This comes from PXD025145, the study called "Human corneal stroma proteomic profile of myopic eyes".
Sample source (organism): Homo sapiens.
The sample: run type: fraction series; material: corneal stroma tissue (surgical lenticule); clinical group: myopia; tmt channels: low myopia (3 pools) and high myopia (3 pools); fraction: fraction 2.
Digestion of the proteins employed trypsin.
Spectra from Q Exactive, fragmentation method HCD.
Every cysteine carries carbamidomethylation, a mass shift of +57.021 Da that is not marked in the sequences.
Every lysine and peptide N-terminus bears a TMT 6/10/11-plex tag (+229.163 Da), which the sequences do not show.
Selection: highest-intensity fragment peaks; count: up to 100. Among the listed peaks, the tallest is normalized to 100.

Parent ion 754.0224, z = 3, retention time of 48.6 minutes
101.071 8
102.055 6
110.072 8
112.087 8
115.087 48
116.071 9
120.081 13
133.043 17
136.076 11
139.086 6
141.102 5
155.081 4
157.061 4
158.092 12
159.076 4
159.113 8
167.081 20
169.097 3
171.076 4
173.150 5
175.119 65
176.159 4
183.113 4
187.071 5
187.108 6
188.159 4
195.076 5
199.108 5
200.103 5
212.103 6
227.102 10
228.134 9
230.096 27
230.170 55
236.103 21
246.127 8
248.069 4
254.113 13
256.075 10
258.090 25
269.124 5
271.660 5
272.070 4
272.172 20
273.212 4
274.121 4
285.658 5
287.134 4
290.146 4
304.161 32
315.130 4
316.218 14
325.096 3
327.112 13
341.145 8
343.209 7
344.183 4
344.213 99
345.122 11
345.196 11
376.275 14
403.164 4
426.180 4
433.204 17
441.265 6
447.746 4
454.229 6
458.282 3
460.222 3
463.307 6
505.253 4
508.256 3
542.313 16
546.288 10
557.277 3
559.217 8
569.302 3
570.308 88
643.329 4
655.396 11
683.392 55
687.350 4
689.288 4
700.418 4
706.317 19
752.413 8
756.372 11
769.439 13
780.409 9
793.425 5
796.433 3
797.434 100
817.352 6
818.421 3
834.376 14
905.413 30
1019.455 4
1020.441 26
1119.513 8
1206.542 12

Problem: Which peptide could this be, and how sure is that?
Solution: {"NPELNPCSVN[Deamidated]AQCIEER": "secure"}

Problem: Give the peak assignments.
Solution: {"101.071": "imm Q", "102.055": "imm E", "112.087": "imm R-NH3", "133.043": "imm C(cam)", "158.092": "y1-NH3", "159.076": "internal N[Deamidated]A-CO", "159.113": "internal SV-CO", "169.097": "internal SV-H2O", "175.119": "y1", "187.071": "internal N[Deamidated]A", "187.108": "internal SV", "199.108": "internal PE-CO", "200.103": "internal AQ", "212.103": "internal NP", "227.102": "internal PE", "228.134": "internal LN", "230.096": "internal PC-CO", "230.170": "whole tag", "246.127": "internal CI-CO", "248.069": "internal CS", "258.090": "internal PC", "274.121": "internal CI", "287.134": "y2-NH3", "304.161": "y2", "315.130": "internal N[Deamidated]AQ", "316.218": "a1", "327.112": "internal PCS-H2O", "344.213": "b1", "345.122": "internal PCS", "403.164": "internal CIE", "433.204": "y3", "441.265": "b2", "454.229": "internal PELN", "542.313": "a3", "546.288": "y4", "559.217": "internal PCSVN[Deamidated]", "570.308": "b3", "655.396": "a4", "683.392": "b4", "689.288": "y5-NH3", "706.317": "y5", "769.439": "a5", "780.409": "b5-NH3", "797.434": "b5", "817.352": "y6-NH3", "834.376": "y6", "905.413": "y7", "1020.441": "y8", "1119.513": "y9", "1206.542": "y10"}